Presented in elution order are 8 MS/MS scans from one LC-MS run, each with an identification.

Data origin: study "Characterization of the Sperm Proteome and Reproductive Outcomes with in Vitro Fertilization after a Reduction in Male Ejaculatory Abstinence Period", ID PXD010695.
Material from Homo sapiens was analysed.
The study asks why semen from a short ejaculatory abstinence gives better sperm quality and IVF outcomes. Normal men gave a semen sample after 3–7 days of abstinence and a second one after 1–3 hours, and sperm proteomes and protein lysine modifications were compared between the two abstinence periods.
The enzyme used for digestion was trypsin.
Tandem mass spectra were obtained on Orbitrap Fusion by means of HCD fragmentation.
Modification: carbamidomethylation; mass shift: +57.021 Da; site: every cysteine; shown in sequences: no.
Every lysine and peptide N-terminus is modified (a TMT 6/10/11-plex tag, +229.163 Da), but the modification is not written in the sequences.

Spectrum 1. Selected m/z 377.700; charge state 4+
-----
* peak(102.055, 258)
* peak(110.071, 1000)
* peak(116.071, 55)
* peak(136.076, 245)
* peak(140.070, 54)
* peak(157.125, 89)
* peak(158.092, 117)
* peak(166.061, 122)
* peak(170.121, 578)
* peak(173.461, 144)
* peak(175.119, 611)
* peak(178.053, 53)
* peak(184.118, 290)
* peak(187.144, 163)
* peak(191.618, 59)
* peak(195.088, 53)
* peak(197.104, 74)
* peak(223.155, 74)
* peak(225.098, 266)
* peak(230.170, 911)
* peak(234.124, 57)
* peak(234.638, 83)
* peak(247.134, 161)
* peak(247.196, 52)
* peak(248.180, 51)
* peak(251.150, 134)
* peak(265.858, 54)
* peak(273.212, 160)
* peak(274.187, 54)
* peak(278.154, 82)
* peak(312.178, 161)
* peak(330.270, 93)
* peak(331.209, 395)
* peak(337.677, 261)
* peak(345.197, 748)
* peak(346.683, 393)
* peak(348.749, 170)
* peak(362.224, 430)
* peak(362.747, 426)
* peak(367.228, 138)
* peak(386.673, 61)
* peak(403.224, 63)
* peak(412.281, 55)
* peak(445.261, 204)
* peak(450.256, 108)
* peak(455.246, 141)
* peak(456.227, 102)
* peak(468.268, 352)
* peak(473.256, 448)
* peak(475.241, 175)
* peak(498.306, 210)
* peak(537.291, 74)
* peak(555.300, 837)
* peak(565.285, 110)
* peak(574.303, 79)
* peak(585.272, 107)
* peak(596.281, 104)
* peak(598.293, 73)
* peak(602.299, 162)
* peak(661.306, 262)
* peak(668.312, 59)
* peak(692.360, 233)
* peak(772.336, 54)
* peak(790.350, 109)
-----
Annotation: 175.119 is y1 +R, 274.187 is y2 +V, 331.209 is y3 +G, 468.268 is y4 +H, 234.638 is y4(2+), 555.300 is y5 +S, 278.154 is y5(2+), 692.360 is y6 +H, 346.683 is y6(2+), 403.224 is y7(2+) +L, 345.197 is b1 +D, 473.256 is b2 +Q, 602.299 is b3 +E, 158.092 is y1-17, 450.256 is y4-18, 537.291 is y5-18, 337.677 is y6-18(2+), 455.246 is b2-18, 456.227 is b2-17, 585.272 is b3-17, 445.261 is a2, 574.303 is a3, 195.088 is int HG, 197.104 is int HS-28, 223.155 is int LH-28, 225.098 is int HS, 251.150 is int LH, 475.241 is int LHSH, 102.055 is immonium E, 110.071 is immonium H, 230.170 is whole tag
Likeliest peptide: DQETLHSHGVR
Reliability: 99%
Matched intensity: 64% | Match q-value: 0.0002

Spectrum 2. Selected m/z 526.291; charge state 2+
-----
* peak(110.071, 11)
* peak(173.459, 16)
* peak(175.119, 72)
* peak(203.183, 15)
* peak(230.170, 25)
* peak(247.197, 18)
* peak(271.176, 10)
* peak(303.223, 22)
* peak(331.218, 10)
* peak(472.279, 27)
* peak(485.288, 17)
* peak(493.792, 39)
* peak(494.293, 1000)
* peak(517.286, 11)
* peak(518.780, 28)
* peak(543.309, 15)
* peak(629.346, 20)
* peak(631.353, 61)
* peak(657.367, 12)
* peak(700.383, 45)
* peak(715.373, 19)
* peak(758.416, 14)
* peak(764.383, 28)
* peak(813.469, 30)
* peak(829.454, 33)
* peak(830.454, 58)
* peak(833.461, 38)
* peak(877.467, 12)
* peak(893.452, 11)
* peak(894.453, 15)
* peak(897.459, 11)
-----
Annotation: 175.119 is y1 +R, 331.218 is b1 +T, 764.383 is b5, 877.467 is b6 +L, 271.176 is y2-17, 657.367 is y6-64, 629.346 is b4-64, 700.383 is b5-64, 813.469 is b6-64, 303.223 is a1, 494.293 is p-64(2+), 517.286 is p-18(2+), 230.170 is whole tag
Likeliest peptide: TM[Oxidation]TNALR
Reliability: 85%
Matched intensity: 74% | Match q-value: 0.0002

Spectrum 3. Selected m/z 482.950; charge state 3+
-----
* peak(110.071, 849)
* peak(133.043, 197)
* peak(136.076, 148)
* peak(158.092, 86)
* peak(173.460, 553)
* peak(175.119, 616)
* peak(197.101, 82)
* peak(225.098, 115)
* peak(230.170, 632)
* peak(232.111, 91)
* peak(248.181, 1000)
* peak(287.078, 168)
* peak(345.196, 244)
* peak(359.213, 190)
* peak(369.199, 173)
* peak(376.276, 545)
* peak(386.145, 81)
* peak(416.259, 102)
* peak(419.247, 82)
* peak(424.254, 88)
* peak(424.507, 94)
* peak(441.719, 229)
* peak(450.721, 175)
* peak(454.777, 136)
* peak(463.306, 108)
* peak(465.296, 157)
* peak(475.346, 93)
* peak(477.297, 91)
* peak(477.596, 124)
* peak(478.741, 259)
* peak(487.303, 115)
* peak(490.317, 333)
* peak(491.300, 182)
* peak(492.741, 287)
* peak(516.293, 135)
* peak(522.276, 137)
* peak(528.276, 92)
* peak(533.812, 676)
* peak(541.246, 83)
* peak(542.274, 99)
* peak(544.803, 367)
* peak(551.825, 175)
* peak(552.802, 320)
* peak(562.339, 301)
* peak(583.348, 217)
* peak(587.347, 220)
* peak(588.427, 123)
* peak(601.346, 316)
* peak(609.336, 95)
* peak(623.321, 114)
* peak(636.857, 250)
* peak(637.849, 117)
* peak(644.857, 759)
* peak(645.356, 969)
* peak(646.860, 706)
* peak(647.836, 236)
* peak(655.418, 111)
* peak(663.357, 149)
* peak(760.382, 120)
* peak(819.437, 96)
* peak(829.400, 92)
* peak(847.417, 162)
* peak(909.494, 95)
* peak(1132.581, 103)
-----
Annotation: 175.119 is y1 +R, 416.259 is y4 +GIA, 487.303 is y7(2+) +KAE, 551.825 is y8(2+) +E, 345.196 is b1 +D, 516.293 is b5(2+), 544.803 is b6(2+) +G, 601.346 is b7(2+) +I, 636.857 is b8(2+) +A, 158.092 is y1-17, 528.276 is y5-17, 230.170 is whole tag
Likeliest peptide: DEKAEGIAR
Reliability: 99%
Matched intensity: 20% | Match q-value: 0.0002

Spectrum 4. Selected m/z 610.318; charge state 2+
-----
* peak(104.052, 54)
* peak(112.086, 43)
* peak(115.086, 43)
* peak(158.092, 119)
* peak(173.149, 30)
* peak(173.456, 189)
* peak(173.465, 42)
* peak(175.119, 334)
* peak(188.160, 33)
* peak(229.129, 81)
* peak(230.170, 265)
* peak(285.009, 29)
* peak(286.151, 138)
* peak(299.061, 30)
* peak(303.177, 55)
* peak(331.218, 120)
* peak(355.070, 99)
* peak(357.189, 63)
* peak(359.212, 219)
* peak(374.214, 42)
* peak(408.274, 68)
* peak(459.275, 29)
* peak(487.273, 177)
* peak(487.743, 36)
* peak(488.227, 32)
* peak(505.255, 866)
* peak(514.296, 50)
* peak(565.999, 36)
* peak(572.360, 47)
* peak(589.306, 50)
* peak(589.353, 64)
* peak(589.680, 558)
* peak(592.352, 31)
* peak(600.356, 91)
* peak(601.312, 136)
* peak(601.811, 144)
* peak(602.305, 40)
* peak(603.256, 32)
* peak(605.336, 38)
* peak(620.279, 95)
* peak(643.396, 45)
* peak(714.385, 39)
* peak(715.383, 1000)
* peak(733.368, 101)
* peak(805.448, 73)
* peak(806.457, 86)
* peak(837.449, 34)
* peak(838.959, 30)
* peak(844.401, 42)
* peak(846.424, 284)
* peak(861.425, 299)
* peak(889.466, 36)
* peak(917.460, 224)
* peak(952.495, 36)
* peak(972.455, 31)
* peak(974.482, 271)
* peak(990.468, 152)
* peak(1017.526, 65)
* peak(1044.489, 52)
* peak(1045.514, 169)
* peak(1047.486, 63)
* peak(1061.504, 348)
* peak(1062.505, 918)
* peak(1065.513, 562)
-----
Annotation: 175.119 is y1 +R, 303.177 is y3 +GA, 374.214 is y4 +A, 505.255 is y5 +M, 620.279 is y6 +D, 733.368 is y7 +L, 861.425 is y8 +Q, 359.212 is b1 +E, 487.273 is b2 +Q, 600.356 is b3 +L, 715.383 is b4 +D, 846.424 is b5 +M, 917.460 is b6 +A, 974.482 is b7 +G, 1045.514 is b8 +A, 158.092 is y1-17, 229.129 is y2-17, 286.151 is y3-17, 357.189 is y4-17, 488.227 is y5-17, 603.256 is y6-17, 844.401 is y8-17, 331.218 is a1, 459.275 is a2, 572.360 is a3, 889.466 is a6, 1017.526 is a8, 601.312 is p-18(2+), 601.811 is p-17(2+), 104.052 is immonium M, 112.086 is immonium R-17, 230.170 is whole tag
Likeliest peptide: EQLDMAGAR
Reliability: 99%
Matched intensity: 59% | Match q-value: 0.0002

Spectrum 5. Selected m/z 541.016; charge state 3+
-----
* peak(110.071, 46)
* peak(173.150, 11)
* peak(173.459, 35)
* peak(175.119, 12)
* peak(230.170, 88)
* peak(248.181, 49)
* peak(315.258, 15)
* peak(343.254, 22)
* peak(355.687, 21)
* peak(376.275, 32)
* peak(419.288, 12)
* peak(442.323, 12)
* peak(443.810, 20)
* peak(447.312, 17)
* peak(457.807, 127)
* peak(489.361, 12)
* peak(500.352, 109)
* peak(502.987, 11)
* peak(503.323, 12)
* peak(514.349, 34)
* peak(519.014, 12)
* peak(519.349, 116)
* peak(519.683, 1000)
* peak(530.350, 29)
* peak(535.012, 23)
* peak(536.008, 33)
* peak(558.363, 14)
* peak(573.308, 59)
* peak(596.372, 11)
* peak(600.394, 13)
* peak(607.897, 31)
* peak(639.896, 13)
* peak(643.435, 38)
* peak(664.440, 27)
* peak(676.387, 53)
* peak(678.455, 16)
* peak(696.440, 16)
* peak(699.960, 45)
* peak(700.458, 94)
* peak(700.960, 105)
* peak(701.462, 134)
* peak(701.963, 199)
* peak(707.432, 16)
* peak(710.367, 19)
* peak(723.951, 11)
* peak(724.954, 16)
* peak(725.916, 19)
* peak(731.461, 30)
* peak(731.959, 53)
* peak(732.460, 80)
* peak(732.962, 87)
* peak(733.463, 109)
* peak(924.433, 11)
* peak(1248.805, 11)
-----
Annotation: 376.275 is y1 +K, 447.312 is y2 +A, 707.432 is y4 +IM[Oxidation], 639.896 is y7(2+) +VKD, 343.254 is b1 +I, 442.323 is b2 +V, 457.807 is b4(2+) +KD, 514.349 is b5(2+) +I, 530.350 is y3-64, 643.435 is y4-64, 607.897 is y7-64(2+), 315.258 is a1, 519.683 is p-64(3+), 535.012 is p-18(3+), 230.170 is whole tag
Likeliest peptide: IVKDIM[Oxidation]AK
Reliability: 90%
Matched intensity: 46% | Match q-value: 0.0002

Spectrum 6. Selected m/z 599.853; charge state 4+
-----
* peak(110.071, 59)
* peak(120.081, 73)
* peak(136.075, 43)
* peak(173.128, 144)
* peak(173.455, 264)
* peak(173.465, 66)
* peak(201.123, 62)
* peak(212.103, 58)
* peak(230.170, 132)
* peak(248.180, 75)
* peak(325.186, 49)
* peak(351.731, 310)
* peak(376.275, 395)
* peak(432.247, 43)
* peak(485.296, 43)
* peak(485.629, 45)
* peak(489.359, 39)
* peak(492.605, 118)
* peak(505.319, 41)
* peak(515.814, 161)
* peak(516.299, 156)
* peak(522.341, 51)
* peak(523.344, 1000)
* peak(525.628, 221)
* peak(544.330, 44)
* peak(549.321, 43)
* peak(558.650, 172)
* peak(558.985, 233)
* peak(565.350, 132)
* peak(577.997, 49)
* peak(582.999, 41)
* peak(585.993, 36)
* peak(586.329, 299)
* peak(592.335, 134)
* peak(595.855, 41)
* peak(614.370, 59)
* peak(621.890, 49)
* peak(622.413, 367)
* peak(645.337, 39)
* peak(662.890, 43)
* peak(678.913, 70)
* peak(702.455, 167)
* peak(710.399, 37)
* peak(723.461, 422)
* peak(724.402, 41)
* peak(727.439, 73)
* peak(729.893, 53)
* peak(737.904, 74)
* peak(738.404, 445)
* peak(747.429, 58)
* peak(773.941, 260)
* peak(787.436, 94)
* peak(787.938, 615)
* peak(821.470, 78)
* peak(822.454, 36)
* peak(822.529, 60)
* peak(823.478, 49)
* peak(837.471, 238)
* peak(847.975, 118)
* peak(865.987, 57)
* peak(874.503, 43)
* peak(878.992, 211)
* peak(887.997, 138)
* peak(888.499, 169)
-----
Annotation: 376.275 is y1 +K, 523.344 is y2 +F, 622.413 is y3 +V, 723.461 is y4 +T, 822.529 is y5 +V, 847.975 is y14(2+), 702.455 is b2 +KD, 351.731 is b2(2+), 738.404 is b10(2+), 492.605 is b10(3+), 787.938 is b11(2+) +V, 525.628 is b11(3+), 837.471 is b12(2+) +V, 558.650 is b12(3+), 887.997 is b13(2+) +T, 592.335 is b13(3+), 729.893 is b10-17(2+), 878.992 is b13-18(2+), 173.128 is int VT-28, 201.123 is int VT, 120.081 is immonium F, 136.075 is immonium Y, 230.170 is whole tag, 558.985 is b12(3+) 13C, 888.499 is b13(2+) 13C
Likeliest peptide: KDPDRGYGAGVVTVFK
Reliability: 90%
Matched intensity: 67% | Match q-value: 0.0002

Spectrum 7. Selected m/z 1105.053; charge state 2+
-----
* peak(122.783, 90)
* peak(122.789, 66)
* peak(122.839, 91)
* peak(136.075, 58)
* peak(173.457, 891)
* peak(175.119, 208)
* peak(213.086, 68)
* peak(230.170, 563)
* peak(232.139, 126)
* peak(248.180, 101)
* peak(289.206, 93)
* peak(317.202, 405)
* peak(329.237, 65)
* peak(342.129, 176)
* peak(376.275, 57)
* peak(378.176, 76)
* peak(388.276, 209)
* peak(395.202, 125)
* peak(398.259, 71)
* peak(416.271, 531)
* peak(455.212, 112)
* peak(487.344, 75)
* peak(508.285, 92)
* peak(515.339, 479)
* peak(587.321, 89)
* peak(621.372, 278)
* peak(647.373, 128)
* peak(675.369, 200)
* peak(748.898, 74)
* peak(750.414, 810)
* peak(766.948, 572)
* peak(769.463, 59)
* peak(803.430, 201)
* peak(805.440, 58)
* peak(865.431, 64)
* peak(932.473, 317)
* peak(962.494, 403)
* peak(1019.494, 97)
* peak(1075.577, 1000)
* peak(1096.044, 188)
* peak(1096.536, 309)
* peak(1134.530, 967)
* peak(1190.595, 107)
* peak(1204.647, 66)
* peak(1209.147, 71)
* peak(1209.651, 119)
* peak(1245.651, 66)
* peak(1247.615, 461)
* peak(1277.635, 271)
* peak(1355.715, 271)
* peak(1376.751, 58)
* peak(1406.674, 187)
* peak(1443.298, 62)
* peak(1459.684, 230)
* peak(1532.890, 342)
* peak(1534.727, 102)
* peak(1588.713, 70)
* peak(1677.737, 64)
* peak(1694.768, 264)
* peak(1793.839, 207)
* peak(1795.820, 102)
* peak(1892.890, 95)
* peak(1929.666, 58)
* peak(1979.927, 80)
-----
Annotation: 175.119 is y1 +R, 232.139 is y2 +G, 395.202 is y3 +Y, 508.285 is y4 +L, 621.372 is y5 +L, 750.414 is y6 +E, 865.431 is y7 +D, 962.494 is y8 +P, 1075.577 is y9 +L, 1190.595 is y10 +D, 1277.635 is y11 +S, 1406.674 is y12 +E, 1534.727 is y13 +Q, 1694.768 is y14 +C, 1793.839 is y15 +V, 1892.890 is y16 +V, 317.202 is b1 +S, 416.271 is b2 +V, 515.339 is b3 +V, 675.369 is b4 +C, 803.430 is b5 +Q, 932.473 is b6 +E, 1019.494 is b7 +S, 1134.530 is b8 +D, 1247.615 is b9 +L, 1459.684 is b11 +PD, 1588.713 is b12 +E, 378.176 is y3-17, 1677.737 is y14-17, 398.259 is b2-18, 289.206 is a1, 388.276 is a2, 487.344 is a3, 647.373 is a4, 1096.044 is p-18(2+), 1096.536 is p-17(2+), 213.086 is int PD, 342.129 is int PDE, 455.212 is int LPDE, 136.075 is immonium Y, 230.170 is whole tag
Likeliest peptide: SVVCQESDLPDELLYGR
Reliability: 99%
Matched intensity: 75% | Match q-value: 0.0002

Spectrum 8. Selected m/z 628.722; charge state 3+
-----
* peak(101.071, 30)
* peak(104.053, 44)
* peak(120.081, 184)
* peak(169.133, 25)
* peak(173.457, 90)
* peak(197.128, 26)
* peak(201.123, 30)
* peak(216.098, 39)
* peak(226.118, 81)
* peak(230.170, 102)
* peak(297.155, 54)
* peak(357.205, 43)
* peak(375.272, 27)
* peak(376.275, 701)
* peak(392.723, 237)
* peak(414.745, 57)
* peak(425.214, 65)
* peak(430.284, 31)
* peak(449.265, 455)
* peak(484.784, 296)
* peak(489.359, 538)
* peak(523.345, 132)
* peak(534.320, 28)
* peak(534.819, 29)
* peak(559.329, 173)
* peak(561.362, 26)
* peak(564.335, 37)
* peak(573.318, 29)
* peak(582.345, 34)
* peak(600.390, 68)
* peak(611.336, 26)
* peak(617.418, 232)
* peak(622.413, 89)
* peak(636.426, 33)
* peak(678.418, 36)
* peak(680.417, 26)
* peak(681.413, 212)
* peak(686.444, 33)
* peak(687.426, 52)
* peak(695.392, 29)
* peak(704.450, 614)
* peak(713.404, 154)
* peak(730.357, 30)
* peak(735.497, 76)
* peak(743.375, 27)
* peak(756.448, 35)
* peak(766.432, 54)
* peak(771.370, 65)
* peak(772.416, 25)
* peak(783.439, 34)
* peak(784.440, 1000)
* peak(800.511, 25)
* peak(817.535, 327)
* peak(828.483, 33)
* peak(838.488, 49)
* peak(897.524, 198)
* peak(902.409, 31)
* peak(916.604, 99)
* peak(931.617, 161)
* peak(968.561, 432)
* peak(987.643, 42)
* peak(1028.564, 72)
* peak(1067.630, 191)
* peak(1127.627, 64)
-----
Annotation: 376.275 is y1 +K, 489.359 is y2 +L, 617.418 is y3 +Q, 704.450 is y4 +S, 817.535 is y5 +L, 916.604 is y6 +V, 987.643 is y7 +A, 430.284 is b2 +TV, 559.329 is b3 +E, 713.404 is b5 +PG, 784.440 is b6 +A, 897.524 is b7 +L, 968.561 is b8 +A, 1067.630 is b9 +V, 600.390 is y3-17, 686.444 is y4-18, 687.426 is y4-17, 800.511 is y5-17, 695.392 is b5-18, 766.432 is b6-18, 756.448 is a6, 201.123 is int LS, 216.098 is int SQ, 226.118 is int PGA, 101.071 is immonium Q, 230.170 is whole tag
Likeliest peptide: TVEPGALAVLSQLK
Reliability: 99%
Matched intensity: 64% | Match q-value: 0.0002